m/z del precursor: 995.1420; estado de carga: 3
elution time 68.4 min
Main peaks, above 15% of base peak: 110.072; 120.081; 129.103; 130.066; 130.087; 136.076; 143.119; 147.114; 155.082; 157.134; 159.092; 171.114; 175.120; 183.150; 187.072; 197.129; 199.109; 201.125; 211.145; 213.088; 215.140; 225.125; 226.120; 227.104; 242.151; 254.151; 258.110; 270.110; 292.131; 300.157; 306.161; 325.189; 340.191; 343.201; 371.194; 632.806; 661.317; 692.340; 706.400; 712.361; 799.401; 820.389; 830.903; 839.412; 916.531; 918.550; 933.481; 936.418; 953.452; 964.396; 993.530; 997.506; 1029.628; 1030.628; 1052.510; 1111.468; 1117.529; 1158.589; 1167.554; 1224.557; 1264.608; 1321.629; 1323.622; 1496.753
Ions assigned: 147.114 y_1+ +K, 692.340 y_6+, 839.412 y_7+ +F, 953.452 y_8+ +N, 1052.510 y_9+ +V, 1167.554 y_10+ +D, 1264.608 y_11+ +P, 632.806 y_11++, 1321.629 y_12+ +G, 661.317 y_12++, 830.903 y_15++ +PEL, 964.396 b_7+, 1111.468 b_8+ +F, 1224.557 b_9+ +I, 1323.622 b_10+ +V, 129.103 y_1-H2O+, 130.087 y_1-NH3+, 936.418 y_8-NH3+, 306.161 a_2+, 270.110 internal GPD, 300.157 internal ELG, 340.191 internal PEL, 110.072 Imm-H, 120.081 Imm-F, 136.076 Imm-Y, 159.092 Imm-W
Proposed peptides:
#1 WFDTNYHFIVPELGPDVNFSYASHK (firm, 99%)
Calculated mass: 2982.3977 Da
Error: +2.2 ppm
Matched intensity: 45%
Bonds covered: 12 of 24
Neutral mass: 2982.404 Da

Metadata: The sample was digested using trypsin. Peptide fragmentation: HCD.